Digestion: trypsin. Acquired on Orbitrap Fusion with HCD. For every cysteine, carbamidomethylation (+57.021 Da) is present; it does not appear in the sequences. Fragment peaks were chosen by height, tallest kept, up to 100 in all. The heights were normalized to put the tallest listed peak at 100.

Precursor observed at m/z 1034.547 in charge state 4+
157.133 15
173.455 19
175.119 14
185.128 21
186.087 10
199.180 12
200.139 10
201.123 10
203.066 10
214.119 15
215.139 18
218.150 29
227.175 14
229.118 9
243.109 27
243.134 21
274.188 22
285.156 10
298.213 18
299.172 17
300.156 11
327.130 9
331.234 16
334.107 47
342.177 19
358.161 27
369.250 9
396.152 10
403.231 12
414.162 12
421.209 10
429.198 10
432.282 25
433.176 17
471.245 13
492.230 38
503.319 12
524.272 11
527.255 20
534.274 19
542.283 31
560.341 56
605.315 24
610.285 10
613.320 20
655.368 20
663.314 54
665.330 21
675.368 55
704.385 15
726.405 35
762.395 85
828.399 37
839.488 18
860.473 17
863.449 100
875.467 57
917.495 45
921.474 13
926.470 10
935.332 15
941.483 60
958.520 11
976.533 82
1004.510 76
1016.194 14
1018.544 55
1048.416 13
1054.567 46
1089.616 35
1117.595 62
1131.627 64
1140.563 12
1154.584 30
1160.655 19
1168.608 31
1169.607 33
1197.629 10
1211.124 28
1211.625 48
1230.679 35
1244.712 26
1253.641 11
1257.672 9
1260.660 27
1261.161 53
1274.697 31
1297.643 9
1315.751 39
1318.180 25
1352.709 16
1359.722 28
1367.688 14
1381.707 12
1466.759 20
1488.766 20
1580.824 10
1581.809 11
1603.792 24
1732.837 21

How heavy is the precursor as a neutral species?
4134.159 Da, calculated as (m/z − 1.00728) × 4.

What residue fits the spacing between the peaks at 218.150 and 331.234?
Spacing 113.084 -> leucine or isoleucine (L/I), residue mass 113.084.

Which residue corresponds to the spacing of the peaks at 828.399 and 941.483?
The distance between the peaks is 113.084, which fits the residue mass of leucine or isoleucine (L/I), 113.084.

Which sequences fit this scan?
KYEIMYIINPTVLEEGREELVNQVNALLTSN(deam)GATIAK [0.99]

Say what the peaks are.
mz,ion
200.139,y2-H2O
201.123,y2-NH3
218.150,y2
285.156,int. VNA
298.213,int. ALL
299.172,int. NAL
331.234,y3
342.177,int. VNQ
421.209,b3
429.198,int. LEEG
432.282,y4
471.245,b7^2
503.319,y5
560.341,y6
665.330,b5
675.368,y7
762.395,y8
828.399,b6
863.449,y9
921.474,b23^3
941.483,b7
958.520,y10-H2O
976.533,y10
1016.194,b26^3
1054.567,b8
1089.616,y11
1154.584,b19^2
1160.655,y12
1168.608,b9
1169.607,b9 iso1
1211.124,b20^2
1211.625,b32^3
1257.672,y13-NH3
1260.660,b21^2
1261.161,b21^2 iso1
1274.697,y13
1381.707,b23^2

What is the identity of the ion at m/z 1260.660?
m/z 1260.660, ion b21^2, the first 21 residues (KYEIMYIINPTVLEEGREELV), charge 2+.

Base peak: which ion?
m/z: 863.449 | Ion: y9 | Description: the last 9 residues (TSNGATIAK), charge 1+

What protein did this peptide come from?
Small ribosomal subunit protein bS6 (rpsF, Q8RIE3), residues 3 to 39.